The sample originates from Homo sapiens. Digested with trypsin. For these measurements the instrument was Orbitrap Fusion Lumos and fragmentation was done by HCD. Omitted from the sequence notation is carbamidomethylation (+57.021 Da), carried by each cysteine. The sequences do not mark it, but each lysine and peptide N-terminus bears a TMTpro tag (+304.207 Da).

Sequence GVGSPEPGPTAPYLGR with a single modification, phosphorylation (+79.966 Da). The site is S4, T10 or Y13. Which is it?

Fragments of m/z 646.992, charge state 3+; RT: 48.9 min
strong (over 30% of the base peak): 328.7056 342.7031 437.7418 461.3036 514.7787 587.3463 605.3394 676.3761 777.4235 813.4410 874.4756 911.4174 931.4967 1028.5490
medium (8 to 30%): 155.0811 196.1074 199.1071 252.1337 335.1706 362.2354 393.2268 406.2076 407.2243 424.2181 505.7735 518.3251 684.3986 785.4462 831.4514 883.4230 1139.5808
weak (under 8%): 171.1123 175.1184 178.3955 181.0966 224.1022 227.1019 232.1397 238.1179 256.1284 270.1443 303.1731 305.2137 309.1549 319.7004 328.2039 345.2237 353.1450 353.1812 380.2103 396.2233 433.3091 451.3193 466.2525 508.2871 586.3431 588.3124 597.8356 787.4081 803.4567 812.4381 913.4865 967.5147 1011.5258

S4 is the site: GVGS[Phospho]PEPGPTAPYLGR. Modification at S4 explains y8 at 874.4756, y9 at 931.4967 and y10 at 1028.5490; modification at T10 does not. y5 at 605.3394, y9 at 931.4967 and y10 at 1028.5490 will fit S4 but will not fit Y13.

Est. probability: 99%
Explained peaks:
ion	m/z
int(PG)	155.0811
int(LG)	171.1123
y1	175.1184
int(PT-H2O)	181.0966
int(PT)	199.1071
int(PE)	227.1019
y2	232.1397
int(GPT-H2O)	238.1179
int(PGP)	252.1337
int(GPT)	256.1284
int(PTA)	270.1443
y5^2	303.1731
whole tag	305.2137
y3	345.2237
int(PGPT)	353.1812
b1	362.2354
y7-H2O^2	380.2103
int(PGPTA)	424.2181
a2	433.3091
y8^2	437.7418
b2	461.3036
y9^2	466.2525
y10-H2O^2	505.7735
y4	508.2871
y10^2	514.7787
b3	518.3251
b4-H3PO4	587.3463
y5-NH3	588.3124
y5	605.3394
y6	676.3761
b5-H3PO4	684.3986
y7	777.4235
b6-H3PO4	813.4410
y8	874.4756
a6	883.4230
b6	911.4174
y9-H2O	913.4865
y9	931.4967
b8-H3PO4	967.5147
y10-NH3	1011.5258
y10	1028.5490
y11-H2O	1139.5808